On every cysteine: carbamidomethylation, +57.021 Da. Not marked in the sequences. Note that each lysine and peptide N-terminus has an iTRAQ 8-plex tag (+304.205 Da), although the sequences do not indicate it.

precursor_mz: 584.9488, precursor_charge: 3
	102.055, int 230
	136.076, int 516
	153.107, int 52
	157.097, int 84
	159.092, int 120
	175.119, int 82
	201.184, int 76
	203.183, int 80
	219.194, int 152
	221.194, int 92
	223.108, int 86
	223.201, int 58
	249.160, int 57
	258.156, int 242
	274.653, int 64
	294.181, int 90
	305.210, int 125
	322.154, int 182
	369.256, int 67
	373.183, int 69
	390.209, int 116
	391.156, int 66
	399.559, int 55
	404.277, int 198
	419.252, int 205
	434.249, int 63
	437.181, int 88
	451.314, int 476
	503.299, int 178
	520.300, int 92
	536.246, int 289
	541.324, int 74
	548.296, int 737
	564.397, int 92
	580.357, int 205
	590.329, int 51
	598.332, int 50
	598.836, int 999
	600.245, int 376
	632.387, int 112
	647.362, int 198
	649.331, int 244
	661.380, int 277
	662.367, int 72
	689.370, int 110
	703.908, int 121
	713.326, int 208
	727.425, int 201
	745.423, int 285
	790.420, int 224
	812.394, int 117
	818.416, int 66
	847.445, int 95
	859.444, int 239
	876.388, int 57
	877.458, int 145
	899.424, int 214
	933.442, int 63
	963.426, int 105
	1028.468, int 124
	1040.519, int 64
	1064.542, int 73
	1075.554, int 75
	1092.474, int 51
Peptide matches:
1. NELESYIYDM(ox)R 99%
Molecular formula: C69[13C]7H117N18[15N]O26S
Precursor error: -5.5 ppm
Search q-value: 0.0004
Protein: Heat shock protein Hsp70 (HSP70F, B7GE61)
Measured neutral mass: 1751.825 Da
Order not fixed by the main ion series: none
Annotation: 548.296 -> b2, 136.076 -> imm. Y, 600.245 -> y4, 536.246 -> y4-CH4SO, 661.380 -> b3, 649.331 -> y5-CH4SO, 258.156 -> y2-CH4SO, 859.444 -> b5-H2O, 102.055 -> imm. E, 790.420 -> b4, 899.424 -> y7-CH4SO, 713.326 -> y5, 419.252 -> b1, 322.154 -> y2, 877.458 -> b5, 305.210 -> whole tag, 1028.468 -> y8-CH4SO, 812.394 -> y6-CH4SO, 963.426 -> y7, 520.300 -> a2, 437.181 -> y3, 175.119 -> y1, 373.183 -> y3-CH4SO, 1040.519 -> b6, 876.388 -> y6, 1092.474 -> y8

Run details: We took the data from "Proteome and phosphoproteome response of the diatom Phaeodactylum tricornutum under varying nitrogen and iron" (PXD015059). In terms of species, the sample is from Phaeodactylum tricornutum. Recorded for this sample: material: cells. Proteins were subjected to digestion with trypsin. The instrument used was LTQ Orbitrap Velos.